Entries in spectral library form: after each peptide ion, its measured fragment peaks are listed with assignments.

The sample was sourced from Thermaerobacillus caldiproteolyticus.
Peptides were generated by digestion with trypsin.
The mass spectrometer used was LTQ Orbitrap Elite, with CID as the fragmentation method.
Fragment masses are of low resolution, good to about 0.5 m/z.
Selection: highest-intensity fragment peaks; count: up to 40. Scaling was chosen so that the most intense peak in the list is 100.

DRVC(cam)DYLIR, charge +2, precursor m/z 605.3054
-----
mz=1036.6 int=7 = b8 isotope
mz=1035.6 int=12 = b8
mz=1025.7 int=4
mz=1007.7 int=3
mz=939.6 int=5 = y7 isotope
mz=938.5 int=8 = y7
mz=923.5 int=4 = b7 isotope
mz=922.5 int=9 = b7
mz=920.5 int=3 = y7-H2O
mz=862.5 int=4
mz=839.5 int=8 = y6
mz=829.5 int=3
mz=809.4 int=3 = b6
mz=795.8 int=6
mz=794.7 int=27
mz=750.4 int=3
mz=749.4 int=8
mz=746.5 int=9
mz=679.4 int=3 = y5
mz=647.3 int=13 = b5 isotope
mz=646.4 int=51 = b5
mz=629.4 int=3 = b5-NH3
mz=596.8 int=28
mz=587.4 int=5
mz=575.3 int=3
mz=574.4 int=3
mz=566.4 int=3
mz=565.4 int=23 = y4 isotope
mz=564.4 int=70 = y4
mz=549.2 int=5
mz=548.0 int=100 = y8²⁺
mz=539.7 int=3
mz=534.3 int=4
mz=532.3 int=3 = b4 isotope
mz=531.3 int=7 = b4
mz=513.5 int=12
mz=348.4 int=3
mz=255.1 int=4 = b2-NH3
mz=225.0 int=3
mz=175.1 int=3 = y1
-----
Chance of being right: 99%

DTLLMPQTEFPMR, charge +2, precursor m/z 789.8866
-----
mz=1250.7 int=2 = y10 isotope
mz=1249.7 int=5 = y10
mz=1177.8 int=3
mz=1176.6 int=6 = b10
mz=1137.6 int=9 = y9 isotope
mz=1136.6 int=22 = y9
mz=1030.6 int=2 = b9 isotope
mz=1029.6 int=5 = b9
mz=1020.6 int=2
mz=1019.6 int=4
mz=1006.5 int=35 = y8 isotope
mz=1005.6 int=100 = y8
mz=987.5 int=2 = y8-H2O
mz=904.6 int=2
mz=780.5 int=4 = y6
mz=772.3 int=3
mz=702.4 int=3
mz=697.2 int=4
mz=696.0 int=34
mz=695.3 int=6
mz=681.9 int=3 = y11²⁺
mz=679.4 int=3 = y5
mz=625.3 int=2
mz=575.3 int=4 = b5 isotope
mz=574.3 int=20 = b5
mz=568.9 int=4 = y9²⁺
mz=556.3 int=7 = b5-H2O
mz=551.5 int=2 = y4 isotope
mz=550.3 int=8 = y4
mz=546.4 int=3 = a5
mz=503.3 int=4 = y8²⁺
mz=481.2 int=2
mz=444.3 int=2 = b4 isotope
mz=443.3 int=14 = b4
mz=425.2 int=2 = b4-H2O
mz=415.2 int=2
mz=403.1 int=7 = y3
mz=360.1 int=2
mz=330.1 int=6 = b3
mz=312.1 int=8 = b3-H2O
-----
Chance of being right: 99%

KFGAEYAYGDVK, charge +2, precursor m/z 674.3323
-----
mz=1220.6 int=37 = y11 isotope
mz=1219.5 int=67 = y11
mz=1202.6 int=15 = b11 isotope
mz=1201.5 int=19 = b11
mz=1103.5 int=52 = b10 isotope
mz=1102.5 int=100 = b10
mz=1085.4 int=9 = b10-NH3
mz=1073.5 int=25 = y10 isotope
mz=1072.4 int=46 = y10
mz=1015.6 int=9 = y9
mz=944.4 int=17 = y8
mz=930.4 int=10 = b8
mz=900.4 int=8
mz=815.4 int=27 = y7
mz=767.3 int=13 = b7
mz=665.8 int=24
mz=665.0 int=27
mz=657.3 int=25
mz=656.4 int=78
mz=655.4 int=26
mz=652.3 int=15 = y6
mz=638.3 int=9
mz=631.4 int=21
mz=630.4 int=58
mz=629.4 int=74
mz=610.5 int=9 = y11²⁺
mz=581.3 int=10 = y5
mz=572.5 int=16
mz=533.2 int=8 = b5
mz=527.4 int=9
mz=504.2 int=14
mz=499.4 int=12 = y9-H2O²⁺
mz=456.4 int=10
mz=414.4 int=16
mz=413.2 int=11
mz=386.2 int=16 = b4-H2O
mz=385.2 int=14
mz=273.2 int=11
mz=272.1 int=19
mz=246.1 int=33 = y2
-----
Chance of being right: 99%

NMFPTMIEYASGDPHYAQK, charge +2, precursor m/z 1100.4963
-----
mz=1809.8 int=9
mz=1808.9 int=27 = y16 isotope
mz=1807.9 int=24 = y16
mz=1479.8 int=16 = y13 isotope
mz=1478.7 int=18 = y13
mz=1459.6 int=11
mz=1458.6 int=30 = b13 isotope
mz=1457.7 int=38 = b13
mz=1367.7 int=8
mz=1366.6 int=24 = y12 isotope
mz=1365.6 int=46 = y12
mz=1301.5 int=13
mz=1300.7 int=8
mz=1244.6 int=48
mz=1237.6 int=17 = y11 isotope
mz=1236.6 int=30 = y11
mz=1201.2 int=10
mz=1198.5 int=9 = b10
mz=1131.6 int=10
mz=1089.4 int=8
mz=1083.6 int=13
mz=1082.8 int=17
mz=1074.5 int=16 = y10 isotope
mz=1073.5 int=33 = y10
mz=1066.5 int=9
mz=1065.6 int=15
mz=1054.8 int=12
mz=1003.6 int=16 = y9 isotope
mz=1002.5 int=46 = y9
mz=978.7 int=16
mz=978.0 int=31 = y17²⁺
mz=915.6 int=15 = y8
mz=904.7 int=67 = y16²⁺
mz=896.2 int=9
mz=744.4 int=41 = y6 isotope
mz=743.4 int=100 = y6
mz=726.4 int=9 = y6-NH3
mz=646.3 int=14 = y5
mz=509.2 int=11 = y4
mz=393.1 int=9 = b3
-----
Chance of being right: 99%

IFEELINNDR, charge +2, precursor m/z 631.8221
-----
mz=1049.6 int=17
mz=1003.5 int=22 = y8 isotope
mz=1002.5 int=56 = y8
mz=1000.6 int=12
mz=999.5 int=20
mz=951.5 int=58
mz=950.5 int=86
mz=935.5 int=37
mz=934.5 int=69
mz=874.4 int=16 = y7 isotope
mz=873.5 int=31 = y7
mz=746.4 int=14 = b6 isotope
mz=745.5 int=66 = b6
mz=744.4 int=36 = y6
mz=644.5 int=9
mz=622.9 int=47 = prec-H2O²⁺
mz=615.4 int=12
mz=614.3 int=41 = b5-H2O or y5-NH3
mz=611.1 int=10
mz=610.3 int=14
mz=604.4 int=16 = a5
mz=575.7 int=9
mz=528.9 int=15
mz=525.5 int=40
mz=524.4 int=45
mz=519.3 int=59
mz=518.2 int=100 = y4
mz=501.2 int=11 = y4-NH3 or b4-H2O
mz=476.0 int=24
mz=467.8 int=31
mz=406.2 int=10
mz=404.2 int=18 = y3
mz=390.2 int=14 = b3
mz=328.2 int=11
mz=312.2 int=23
mz=290.1 int=12 = y2
mz=261.1 int=22 = b2
mz=233.3 int=20 = a2
mz=215.0 int=15
mz=213.1 int=12
-----
Chance of being right: 99%